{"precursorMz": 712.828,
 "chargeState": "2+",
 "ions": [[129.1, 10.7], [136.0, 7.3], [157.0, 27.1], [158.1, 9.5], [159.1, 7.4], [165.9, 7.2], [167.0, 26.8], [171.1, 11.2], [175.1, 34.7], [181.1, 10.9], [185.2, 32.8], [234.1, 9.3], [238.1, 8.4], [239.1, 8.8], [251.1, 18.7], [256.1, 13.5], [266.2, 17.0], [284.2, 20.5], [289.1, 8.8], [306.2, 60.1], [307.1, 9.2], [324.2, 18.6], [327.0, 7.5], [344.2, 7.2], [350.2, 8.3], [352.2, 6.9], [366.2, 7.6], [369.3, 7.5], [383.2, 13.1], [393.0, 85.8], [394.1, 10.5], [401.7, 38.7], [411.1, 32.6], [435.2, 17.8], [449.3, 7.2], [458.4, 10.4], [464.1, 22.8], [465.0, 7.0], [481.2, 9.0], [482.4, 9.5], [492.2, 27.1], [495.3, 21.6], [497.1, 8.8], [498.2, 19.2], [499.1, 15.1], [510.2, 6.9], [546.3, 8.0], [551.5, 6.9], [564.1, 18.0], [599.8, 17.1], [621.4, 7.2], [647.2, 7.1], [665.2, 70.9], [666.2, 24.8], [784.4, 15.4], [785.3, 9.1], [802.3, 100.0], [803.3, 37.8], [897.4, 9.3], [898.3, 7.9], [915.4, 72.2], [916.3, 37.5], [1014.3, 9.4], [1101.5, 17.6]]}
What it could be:
1) (-nh3)-QDPSVLHTEEMR, near certain, 99%
Molecular formula: C59H93N17O22S; Explained intensity: 64%; Neutral mass: 1423.641 Da; Residues whose order the peaks leave open: Q1-D2
Marked peaks: 175.1: y1 | 306.2: y2 | 435.2: y3 | 564.1: y4 | 665.2: y5 | 802.3: y6 | 401.7: y6++ | 915.4: y7 | 458.4: y7++ | 1101.5: y9 | 599.8: y10++ | 324.2: b3 | 411.1: b4 | 510.2: b5 | 157.0: y1-H2O | 289.1: y2-NH3 | 546.3: y4-H2O | 647.2: y5-H2O | 897.4: y7-H2O | 449.3: y7-H2O++ | 393.0: b4-H2O | 492.2: b5-H2O | 383.2: a4 | 666.2: y5 isotope | 803.3: y6 isotope | 916.3: y7 isotope

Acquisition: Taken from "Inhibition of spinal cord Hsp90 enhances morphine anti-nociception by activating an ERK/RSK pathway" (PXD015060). Source species: Mus musculus. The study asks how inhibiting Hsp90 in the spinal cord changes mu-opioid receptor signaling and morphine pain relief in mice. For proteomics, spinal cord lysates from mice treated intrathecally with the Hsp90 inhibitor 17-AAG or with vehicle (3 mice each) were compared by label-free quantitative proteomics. The sample: material: spinal cord lysate; extract: SDS-PAGE gel slice, in-gel trypsin digest. Instrument = Orbitrap Fusion Lumos. MS2 resolution: low (0.5 m/z tolerance).